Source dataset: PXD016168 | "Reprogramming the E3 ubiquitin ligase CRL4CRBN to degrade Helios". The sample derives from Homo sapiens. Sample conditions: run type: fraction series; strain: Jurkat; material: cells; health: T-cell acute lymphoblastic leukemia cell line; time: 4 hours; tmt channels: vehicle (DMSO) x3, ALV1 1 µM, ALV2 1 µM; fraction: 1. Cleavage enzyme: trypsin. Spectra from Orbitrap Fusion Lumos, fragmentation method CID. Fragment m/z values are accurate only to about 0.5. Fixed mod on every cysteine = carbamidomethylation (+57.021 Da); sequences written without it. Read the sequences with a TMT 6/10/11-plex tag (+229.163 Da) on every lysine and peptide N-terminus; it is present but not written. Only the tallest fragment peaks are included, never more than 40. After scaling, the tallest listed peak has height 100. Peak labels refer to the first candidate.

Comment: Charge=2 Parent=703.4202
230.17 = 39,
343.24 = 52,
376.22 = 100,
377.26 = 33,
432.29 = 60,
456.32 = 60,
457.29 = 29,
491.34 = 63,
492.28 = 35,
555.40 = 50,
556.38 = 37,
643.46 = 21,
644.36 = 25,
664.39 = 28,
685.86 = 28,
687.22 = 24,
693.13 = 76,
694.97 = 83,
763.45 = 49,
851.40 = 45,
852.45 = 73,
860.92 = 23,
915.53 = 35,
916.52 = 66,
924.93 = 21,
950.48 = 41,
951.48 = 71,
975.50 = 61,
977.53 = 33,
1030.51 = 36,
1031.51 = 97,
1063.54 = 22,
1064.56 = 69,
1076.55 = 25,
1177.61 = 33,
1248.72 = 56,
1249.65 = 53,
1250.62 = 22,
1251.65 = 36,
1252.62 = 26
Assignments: 376.22: y1; 491.34: y2; 851.40: y6; 950.48: y7; 1063.54: y8; 343.24: b1; 456.32: b2; 555.40: b3; 915.53: b7; 1030.51: b8; 377.26: y1 M+1
Possible identities: {"LLVSASDDK": 0.65, "LIVSASDDK": 0.35}
I/L variants: identical fragment masses.
Neutral mass: 1404.826 Da